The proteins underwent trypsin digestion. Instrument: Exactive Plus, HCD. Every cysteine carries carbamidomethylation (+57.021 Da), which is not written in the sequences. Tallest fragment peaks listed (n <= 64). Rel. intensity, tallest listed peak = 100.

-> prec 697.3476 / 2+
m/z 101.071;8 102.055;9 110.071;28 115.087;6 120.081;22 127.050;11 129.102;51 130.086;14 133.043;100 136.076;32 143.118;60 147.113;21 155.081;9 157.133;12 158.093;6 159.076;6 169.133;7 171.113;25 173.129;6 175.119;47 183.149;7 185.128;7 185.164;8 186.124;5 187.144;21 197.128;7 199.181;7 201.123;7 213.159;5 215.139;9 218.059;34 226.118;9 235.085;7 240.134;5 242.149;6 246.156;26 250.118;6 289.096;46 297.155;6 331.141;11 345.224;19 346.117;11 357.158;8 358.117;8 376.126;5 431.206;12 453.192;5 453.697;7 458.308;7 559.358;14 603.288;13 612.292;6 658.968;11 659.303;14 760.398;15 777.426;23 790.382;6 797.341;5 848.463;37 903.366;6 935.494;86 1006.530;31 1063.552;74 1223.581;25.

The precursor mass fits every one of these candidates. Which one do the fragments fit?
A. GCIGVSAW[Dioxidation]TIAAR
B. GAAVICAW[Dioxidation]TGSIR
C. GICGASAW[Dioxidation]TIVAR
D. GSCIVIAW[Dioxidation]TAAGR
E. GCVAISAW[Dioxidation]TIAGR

GICGASAW[Dioxidation]TIVAR, labeled C. Matched b and y fragment ions: 6 for A, 1 for B, 14 for C, 1 for D and 3 for E.

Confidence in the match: 0.90
Interpreted peaks: [(133.043, "immonium C(cam)"), (935.494, "y8"), (1063.552, "y10"), (143.118, "a2"), (175.119, "y1"), (289.096, "CGA internal"), (848.463, "y7"), (218.059, "CG internal"), (1006.530, "y9"), (246.156, "y2"), (171.113, "b2"), (1223.581, "y11"), (777.426, "y6"), (187.144, "TI-28 internal"), (345.224, "y3"), (760.398, "y6-17"), (559.358, "y5"), (603.288, "y11-18(2+)"), (331.141, "b3"), (215.139, "TI internal"), (185.164, "IV-28 internal"), (458.308, "y4"), (197.128, "TI-18 internal"), (612.292, "y11(2+)"), (159.076, "AS internal"), (158.093, "y1-17"), (376.126, "CGAS internal"), (213.159, "IV internal")]